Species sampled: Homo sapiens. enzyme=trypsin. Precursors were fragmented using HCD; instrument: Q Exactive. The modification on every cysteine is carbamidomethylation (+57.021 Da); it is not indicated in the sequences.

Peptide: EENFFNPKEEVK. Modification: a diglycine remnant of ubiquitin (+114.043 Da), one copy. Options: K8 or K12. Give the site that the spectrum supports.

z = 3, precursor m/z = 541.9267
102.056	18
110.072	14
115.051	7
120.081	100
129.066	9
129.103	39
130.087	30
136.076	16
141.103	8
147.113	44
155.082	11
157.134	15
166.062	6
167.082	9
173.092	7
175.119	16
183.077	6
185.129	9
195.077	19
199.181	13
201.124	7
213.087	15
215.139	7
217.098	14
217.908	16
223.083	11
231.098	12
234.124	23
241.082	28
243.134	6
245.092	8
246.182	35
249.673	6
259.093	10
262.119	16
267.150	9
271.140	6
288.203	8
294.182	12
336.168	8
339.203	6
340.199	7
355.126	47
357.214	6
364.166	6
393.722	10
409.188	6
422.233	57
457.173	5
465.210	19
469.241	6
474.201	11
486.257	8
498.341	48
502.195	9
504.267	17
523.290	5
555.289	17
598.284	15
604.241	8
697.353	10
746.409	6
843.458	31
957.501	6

The modification is on K8: EENFFNPK[GG]EEVK. Modification at K8 explains y1 at 147.113, y2 at 246.182 and y4 at 504.267; modification at K12 does not.

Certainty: 99%
Ion assignments:
- a1, 102.06
- imm F, 120.08
- y1-H2O, 129.10
- y1-NH3, 130.09
- y1, 147.11
- a2, 231.10
- int NF-CO, 234.12
- b2-H2O, 241.08
- y2, 246.18
- b2, 259.09
- int NF, 262.12
- int PK[GG], 340.20
- b3-H2O, 355.13
- y3-H2O, 357.21
- int NFF, 409.19
- y6^2, 422.23
- int PK[GG]E, 469.24
- y4-H2O, 486.26
- b4-H2O, 502.20
- y4, 504.27
- int PK[GG]EE, 598.28
- int PK[GG]EEV, 697.35
- y5, 746.41
- y6, 843.46
- y7, 957.50